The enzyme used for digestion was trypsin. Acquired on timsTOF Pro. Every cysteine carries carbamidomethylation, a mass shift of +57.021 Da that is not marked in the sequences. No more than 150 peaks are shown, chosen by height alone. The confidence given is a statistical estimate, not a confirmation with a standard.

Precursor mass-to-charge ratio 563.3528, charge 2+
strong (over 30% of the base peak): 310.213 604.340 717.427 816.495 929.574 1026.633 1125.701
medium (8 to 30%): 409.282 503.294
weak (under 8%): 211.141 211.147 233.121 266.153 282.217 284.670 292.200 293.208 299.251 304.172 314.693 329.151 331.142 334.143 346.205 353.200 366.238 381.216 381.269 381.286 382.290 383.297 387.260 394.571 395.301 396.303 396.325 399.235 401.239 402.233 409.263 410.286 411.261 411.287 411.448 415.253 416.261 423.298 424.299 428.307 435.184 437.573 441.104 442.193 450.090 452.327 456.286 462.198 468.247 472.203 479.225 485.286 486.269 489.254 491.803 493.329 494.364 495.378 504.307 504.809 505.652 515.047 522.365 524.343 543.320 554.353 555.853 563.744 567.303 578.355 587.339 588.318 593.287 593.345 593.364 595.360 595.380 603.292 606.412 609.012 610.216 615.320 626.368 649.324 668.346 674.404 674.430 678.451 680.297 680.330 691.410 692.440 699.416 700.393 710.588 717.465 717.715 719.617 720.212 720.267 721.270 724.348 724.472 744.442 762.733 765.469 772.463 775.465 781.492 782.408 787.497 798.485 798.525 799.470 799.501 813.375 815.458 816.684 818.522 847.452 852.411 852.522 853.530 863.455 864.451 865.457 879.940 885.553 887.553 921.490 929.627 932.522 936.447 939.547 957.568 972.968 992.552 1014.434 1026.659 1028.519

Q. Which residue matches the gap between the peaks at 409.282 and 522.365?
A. Here the gap is 113.083, a match for leucine or isoleucine (L/I) with its residue mass of 113.084.

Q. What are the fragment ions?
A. 416.261: y4+, 503.294: y5+, 604.340: y6+, 717.427: y7+, 816.495: y8+, 929.574: y9+, 1026.633: y10+, 310.213: b3+, 409.282: b4+, 522.365: b5+, 399.235: y4-NH3+, 485.286: y5-H2O+, 486.269: y5-NH3+, 699.416: y7-H2O+, 700.393: y7-NH3+, 798.485: y8-H2O+, 799.470: y8-NH3+, 456.286: y9-H2O++, 292.200: b3-H2O+, 692.440: b7-H2O+, 282.217: a3+, 381.286: a4+, 554.353: p-H2O++, 1125.701: p+, 401.239: internal-VITS, 415.253: internal-ITSL, 423.298: internal-PLVI, 524.343: internal-PLVIT, 382.290: a4+ 13C, 410.286: b4+ 13C

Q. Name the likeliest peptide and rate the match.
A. VPLVITSLGAR, probability 0.99

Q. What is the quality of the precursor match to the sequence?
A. Using the theoretical m/z of 563.3531, one obtains an error of -0.6 ppm.

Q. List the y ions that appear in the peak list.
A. y4, y5, y6, y7, y8, y9 and y10.

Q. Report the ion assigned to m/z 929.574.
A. m/z 929.574: y9+, the last 9 residues (LVITSLGAR), charge 1+.

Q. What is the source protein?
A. Nitropropane dioxygenase/trans-enoyl-CoA reductase family protein (CCNA_02457, A0A0H3CC55), residues 103 to 113.